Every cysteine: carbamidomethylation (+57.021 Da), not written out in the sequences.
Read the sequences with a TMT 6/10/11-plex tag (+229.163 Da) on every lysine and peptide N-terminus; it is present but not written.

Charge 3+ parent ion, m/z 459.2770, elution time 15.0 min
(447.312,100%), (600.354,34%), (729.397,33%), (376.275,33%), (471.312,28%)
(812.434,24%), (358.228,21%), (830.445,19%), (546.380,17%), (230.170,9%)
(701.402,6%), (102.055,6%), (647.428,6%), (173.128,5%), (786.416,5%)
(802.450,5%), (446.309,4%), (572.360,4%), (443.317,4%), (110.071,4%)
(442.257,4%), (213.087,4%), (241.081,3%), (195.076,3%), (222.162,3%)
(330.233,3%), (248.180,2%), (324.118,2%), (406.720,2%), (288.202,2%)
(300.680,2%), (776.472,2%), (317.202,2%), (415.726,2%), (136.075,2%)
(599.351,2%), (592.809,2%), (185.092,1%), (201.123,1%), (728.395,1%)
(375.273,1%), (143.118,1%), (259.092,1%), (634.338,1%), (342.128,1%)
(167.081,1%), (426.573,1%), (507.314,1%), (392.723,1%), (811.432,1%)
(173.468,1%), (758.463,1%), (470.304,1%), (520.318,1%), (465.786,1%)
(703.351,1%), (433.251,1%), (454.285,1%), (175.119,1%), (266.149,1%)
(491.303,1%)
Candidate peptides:
1. QIEETVAK, 99%
Modified residues: only the fixed ones; Chemical formula: C55[13C]8H108N12[15N]2O19; Theoretical neutral mass: 1374.8124 Da; Error: -2.4 ppm; Bond coverage: 7 of 7; Source protein: NADH dehydrogenase-like protein (CTHT_0014320, G0S1P3); Location: 82-89; Taxon: Chaetomium thermophilum; Observed mass: 1374.809 Da; Stretches of unproven order: none
Identified fragments: 102.06 -> imm E, 173.13 -> int(TV-CO), 201.12 -> int(TV), 230.17 -> intact tag, 241.08 -> int(EE-H2O), 259.09 -> int(EE), 330.23 -> a1, 358.23 -> b1, 376.28 -> y1, 443.32 -> a2, 447.31 -> y2, 454.29 -> b2-NH3, 471.31 -> b2, 546.38 -> y3, 572.36 -> a3, 600.35 -> b3, 647.43 -> y4, 701.40 -> a4, 729.40 -> b4, 758.46 -> y5-H2O, 776.47 -> y5, 802.45 -> a5, 812.43 -> b5-H2O, 830.45 -> b5

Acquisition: The sample under study is from Thermochaetoides thermophila. Experimental condition: strain: CGMCC 3.17990; material: mycelium; medium: CCM medium; time: 3 days growth; temperature: 30, 50 and 55 °C mixed in one TMT set; fraction: 10. Proteins were digested with trypsin. Data were collected with HCD fragmentation on Q Exactive Plus.